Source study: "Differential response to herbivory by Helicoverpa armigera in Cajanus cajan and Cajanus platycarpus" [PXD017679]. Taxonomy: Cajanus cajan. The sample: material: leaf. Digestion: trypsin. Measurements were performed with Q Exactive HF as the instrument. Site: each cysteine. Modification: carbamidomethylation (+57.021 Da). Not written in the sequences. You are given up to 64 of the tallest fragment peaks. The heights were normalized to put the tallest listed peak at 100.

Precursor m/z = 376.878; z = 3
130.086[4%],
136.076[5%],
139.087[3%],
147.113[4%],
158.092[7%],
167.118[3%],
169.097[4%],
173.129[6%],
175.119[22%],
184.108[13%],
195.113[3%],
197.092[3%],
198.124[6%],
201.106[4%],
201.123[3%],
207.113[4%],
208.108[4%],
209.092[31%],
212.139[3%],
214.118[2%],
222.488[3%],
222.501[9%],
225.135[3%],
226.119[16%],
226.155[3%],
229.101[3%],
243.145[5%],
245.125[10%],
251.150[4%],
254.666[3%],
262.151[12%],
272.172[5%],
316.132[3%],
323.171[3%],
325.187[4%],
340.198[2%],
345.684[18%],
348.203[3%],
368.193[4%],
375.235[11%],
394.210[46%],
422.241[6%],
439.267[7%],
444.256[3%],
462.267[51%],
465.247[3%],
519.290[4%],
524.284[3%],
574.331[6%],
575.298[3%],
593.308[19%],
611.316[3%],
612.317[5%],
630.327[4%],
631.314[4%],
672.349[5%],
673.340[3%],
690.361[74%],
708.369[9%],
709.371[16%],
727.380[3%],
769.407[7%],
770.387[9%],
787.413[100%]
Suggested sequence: VNKPPMSLSR
P(correct): 0.99
Molecular formula: C48H85N15O14S; Calculated mass: 1127.6121 Da; Matched intensity: 71%; From protein: 60S ribosomal protein L18-2 (KK1_006975, A0A151U4Q2); Protein positions: 57-66; Species: Cajanus cajan; Observed mass: 1127.612 Da; Residues whose order the peaks leave open: V1-N2
Identified fragments:
130.086[4%] <unknown>,
136.076[5%] <unknown>,
139.087[3%] <unknown>,
147.113[4%] <unknown>,
158.092[7%] <y1-NH3>,
167.118[3%] <int PP-CO>,
169.097[4%] <unknown>,
173.129[6%] <int SL-CO>,
175.119[22%] <y1>,
184.108[13%] <unknown>,
195.113[3%] <int PP>,
197.092[3%] <b2-NH3>,
198.124[6%] <unknown>,
201.106[4%] <int PM-CO>,
201.123[3%] <int SL>,
207.113[4%] <unknown>,
208.108[4%] <unknown>,
209.092[31%] <unknown>,
212.139[3%] <unknown>,
214.118[2%] <b2>,
222.488[3%] <unknown>,
222.501[9%] <unknown>,
225.135[3%] <unknown>,
226.119[16%] <unknown>,
226.155[3%] <int KP>,
229.101[3%] <int PM>,
243.145[5%] <int NK>,
245.125[10%] <y2-NH3>,
251.150[4%] <unknown>,
254.666[3%] <unknown>,
262.151[12%] <y2>,
272.172[5%] <unknown>,
316.132[3%] <int PMS>,
323.171[3%] <unknown>,
325.187[4%] <b3-NH3>,
340.198[2%] <int NKP>,
345.684[18%] <y6++>,
348.203[3%] <unknown>,
368.193[4%] <unknown>,
375.235[11%] <y3>,
394.210[46%] <y7++>,
422.241[6%] <b4-NH3>,
439.267[7%] <b4>,
444.256[3%] <y4-H2O>,
462.267[51%] <y4>,
465.247[3%] <unknown>,
519.290[4%] <b5-NH3>,
524.284[3%] <unknown>,
574.331[6%] <unknown>,
575.298[3%] <y5-H2O>,
593.308[19%] <y5>,
611.316[3%] <unknown>,
612.317[5%] <unknown>,
630.327[4%] <unknown>,
631.314[4%] <unknown>,
672.349[5%] <y6-H2O>,
673.340[3%] <y6-NH3>,
690.361[74%] <y6>,
708.369[9%] <unknown>,
709.371[16%] <unknown>,
727.380[3%] <unknown>,
769.407[7%] <y7-H2O>,
770.387[9%] <y7-NH3>,
787.413[100%] <y7>